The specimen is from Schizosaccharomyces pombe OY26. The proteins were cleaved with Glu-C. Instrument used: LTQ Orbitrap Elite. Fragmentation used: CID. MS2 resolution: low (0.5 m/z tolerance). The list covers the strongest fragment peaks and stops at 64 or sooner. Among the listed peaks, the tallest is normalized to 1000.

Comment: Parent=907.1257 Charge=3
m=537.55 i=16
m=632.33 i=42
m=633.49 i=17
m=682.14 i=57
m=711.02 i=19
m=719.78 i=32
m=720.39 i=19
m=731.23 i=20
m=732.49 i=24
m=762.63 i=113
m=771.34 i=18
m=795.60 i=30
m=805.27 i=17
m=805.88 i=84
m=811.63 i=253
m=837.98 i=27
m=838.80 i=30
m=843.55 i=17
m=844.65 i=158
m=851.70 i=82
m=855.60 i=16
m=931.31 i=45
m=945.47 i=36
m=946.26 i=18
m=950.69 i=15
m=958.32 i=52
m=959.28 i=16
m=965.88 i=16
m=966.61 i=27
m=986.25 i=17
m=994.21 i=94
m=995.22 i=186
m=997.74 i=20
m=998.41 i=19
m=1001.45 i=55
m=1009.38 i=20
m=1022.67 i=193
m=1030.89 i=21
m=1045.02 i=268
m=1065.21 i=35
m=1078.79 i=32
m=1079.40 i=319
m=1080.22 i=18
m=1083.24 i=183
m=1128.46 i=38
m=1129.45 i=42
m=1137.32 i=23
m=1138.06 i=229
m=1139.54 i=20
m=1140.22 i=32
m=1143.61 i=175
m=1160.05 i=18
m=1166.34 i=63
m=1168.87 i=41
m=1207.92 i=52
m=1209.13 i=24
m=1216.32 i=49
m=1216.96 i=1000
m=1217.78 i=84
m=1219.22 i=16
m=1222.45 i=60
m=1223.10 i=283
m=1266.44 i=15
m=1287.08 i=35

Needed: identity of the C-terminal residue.
Glutamate (E).

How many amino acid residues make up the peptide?
Its length is 25 residues.

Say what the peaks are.
632.33: y(5); 731.23: y(6) +V; 1001.45: y(18)²⁺; 1083.24: y(19)²⁺ +Y; 1216.96: y(22)²⁺ +PGI; 811.63: y(22)³⁺; 945.47: b(18)²⁺; 995.22: b(19)²⁺ +V; 1045.02: b(20)²⁺ +V; 1138.06: b(21)²⁺ +W; 1166.34: b(22)²⁺ +G; 1223.10: b(23)²⁺ +I; 844.65: y(14)²⁺ or y(23)³⁺; 633.49: y(5) M+1

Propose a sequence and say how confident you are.
1) TSVPGIYAAGDC(+57.02)RRGQSLVVWGIQE 99%

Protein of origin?
Glutamate synthase [NADH] (glt1, Q9C102), residues 2056 to 2080.